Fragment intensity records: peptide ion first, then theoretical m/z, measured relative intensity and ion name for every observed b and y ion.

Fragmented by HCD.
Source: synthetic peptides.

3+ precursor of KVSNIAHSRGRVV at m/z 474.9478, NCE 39
• 118.086 = 2 y1
• 217.155 = 1 y2
• 228.171 = 2 b2
• 315.203 = 1 b3
• 373.256 = 1 y3
• 405.738 = 2 y7^2+
• 430.277 = 3 y4
• 441.257 = 5 y8^2+
• 497.799 = 4 y9^2+
• 525.794 = 1 b10^2+
• 554.820 = 7 y10^2+
• 598.336 = 100 y11^2+
• 647.871 = 52 y12^2+
• 673.410 = 1 y6
• 810.469 = 1 y7
• 881.506 = 1 y8

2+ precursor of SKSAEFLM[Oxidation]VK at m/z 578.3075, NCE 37
• 147.113 = 26 y1
• 216.134 = 100 b2
• 246.181 = 22 y2
• 303.166 = 21 b3
• 374.203 = 5 b4
• 382.203 = 1 b7^2+
• 393.217 = 47 y3
• 427.228 = 1 y7^2+
• 503.246 = 6 b5
• 506.301 = 22 y4
• 534.792 = 7 y9^2+
• 650.314 = 7 b6
• 653.369 = 25 y5
• 763.398 = 6 b7
• 782.412 = 15 y6
• 853.449 = 17 y7
• 910.434 = 1 b8
• 940.481 = 53 y8

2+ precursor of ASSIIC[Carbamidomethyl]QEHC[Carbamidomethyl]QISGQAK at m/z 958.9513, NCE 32
• 147.113 = 13 y1
• 218.150 = 50 y2
• 246.108 = 13 b3
• 346.208 = 17 y3
• 359.193 = 53 b4
• 403.230 = 42 y4
• 472.277 = 10 b5
• 490.262 = 100 y5
• 603.346 = 18 y6
• 723.317 = 45 y12^2+
• 731.405 = 10 y7
• 779.859 = 60 y13^2+
• 891.435 = 52 y8
• 1028.494 = 85 y9
• 1157.537 = 49 y10
• 1186.498 = 14 b10
• 1285.595 = 33 y11
• 1314.557 = 33 b11
• 1427.641 = 37 b12
• 1445.626 = 100 y12
• 1558.710 = 51 y13

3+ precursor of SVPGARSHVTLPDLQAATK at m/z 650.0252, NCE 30
• 147.113 = 7 y1
• 187.108 = 18 b2
• 248.160 = 3 y2
• 319.198 = 2 y3
• 390.235 = 3 y4
• 396.709 = 4 b8^2+
• 422.232 = 25 y8^2+
• 478.774 = 4 y9^2+
• 496.767 = 5 b10^2+
• 553.309 = 3 b11^2+
• 631.377 = 7 y6
• 746.404 = 5 y7
• 792.411 = 6 b8
• 832.958 = 7 y16^2+
• 843.457 = 56 y8
• 881.484 = 100 y17^2+
• 891.480 = 3 b9
• 956.541 = 7 y9
• 1057.589 = 12 y10
• 1105.611 = 3 b11

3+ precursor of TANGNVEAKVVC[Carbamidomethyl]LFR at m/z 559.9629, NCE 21
• 173.092 = 21 b2
• 175.119 = 1 y1
• 287.135 = 2 b3
• 298.155 = 1 y4^2+
• 344.156 = 1 b4
• 443.225 = 1 b9^2+
• 461.271 = 1 y7^2+
• 492.759 = 2 b10^2+
• 496.789 = 3 y8^2+
• 542.293 = 1 b11^2+
• 557.268 = 1 b6
• 561.310 = 6 y9^2+
• 595.302 = 4 y4
• 610.845 = 4 y10^2+
• 667.866 = 6 y11^2+
• 694.370 = 3 y5
• 696.377 = 17 y12^2+
• 753.398 = 100 y13^2+
• 788.917 = 8 y14^2+
• 793.439 = 2 y6